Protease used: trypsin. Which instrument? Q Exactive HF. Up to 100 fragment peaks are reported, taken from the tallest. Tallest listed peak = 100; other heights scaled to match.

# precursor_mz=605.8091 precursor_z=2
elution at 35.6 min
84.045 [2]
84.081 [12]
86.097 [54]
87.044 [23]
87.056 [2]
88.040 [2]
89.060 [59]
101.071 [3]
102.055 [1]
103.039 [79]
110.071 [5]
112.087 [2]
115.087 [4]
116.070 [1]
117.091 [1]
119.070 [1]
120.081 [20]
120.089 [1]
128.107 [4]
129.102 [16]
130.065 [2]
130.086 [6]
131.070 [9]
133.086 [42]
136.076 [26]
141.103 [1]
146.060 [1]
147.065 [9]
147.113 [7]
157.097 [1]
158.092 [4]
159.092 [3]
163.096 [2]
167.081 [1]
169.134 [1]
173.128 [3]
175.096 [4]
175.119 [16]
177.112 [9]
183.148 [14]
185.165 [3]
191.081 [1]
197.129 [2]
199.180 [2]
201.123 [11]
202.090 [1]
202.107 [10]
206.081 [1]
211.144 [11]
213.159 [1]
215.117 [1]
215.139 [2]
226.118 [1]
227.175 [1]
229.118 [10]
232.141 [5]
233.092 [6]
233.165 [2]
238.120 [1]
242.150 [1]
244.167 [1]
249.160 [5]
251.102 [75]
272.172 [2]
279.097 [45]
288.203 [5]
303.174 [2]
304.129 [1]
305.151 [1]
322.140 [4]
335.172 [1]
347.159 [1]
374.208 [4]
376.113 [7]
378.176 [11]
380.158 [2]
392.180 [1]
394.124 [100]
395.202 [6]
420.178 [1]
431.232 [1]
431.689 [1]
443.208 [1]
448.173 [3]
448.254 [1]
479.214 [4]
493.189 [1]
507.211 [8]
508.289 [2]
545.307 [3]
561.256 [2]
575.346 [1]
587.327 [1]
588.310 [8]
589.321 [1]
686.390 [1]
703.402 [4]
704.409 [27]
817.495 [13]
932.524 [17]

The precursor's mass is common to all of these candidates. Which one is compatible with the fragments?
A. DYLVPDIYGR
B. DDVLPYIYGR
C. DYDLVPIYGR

Candidate C: DYDLVPIYGR. b and y ions matched in the spectrum: 8 for A, 5 for B and 11 for C.

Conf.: confident
Explained peaks: 175.119 is y1+, 232.141 is y2+, 395.202 is y3+, 508.289 is y4+, 303.174 is y5++, 704.409 is y6+, 817.495 is y7+, 932.524 is y8+, 279.097 is b2+, 394.124 is b3+, 507.211 is b4+, 158.092 is y1-NH3+, 215.117 is y2-NH3+, 378.176 is y3-NH3+, 588.310 is y5-NH3+, 376.113 is b3-H2O+, 88.040 is a1+, 251.102 is a2+, 479.214 is a4+, 169.134 is int(VP-CO), 183.148 is int(PI-CO), 185.165 is int(LV-CO), 197.129 is int(VP), 201.123 is int(DL-CO), 211.144 is int(PI), 213.159 is int(LV), 229.118 is int(DL), 374.208 is int(PIY), 392.180 is int(YDL), 431.232 is int(PIYG), 86.097 is imm L/I, 112.087 is imm R-NH3, 136.076 is imm Y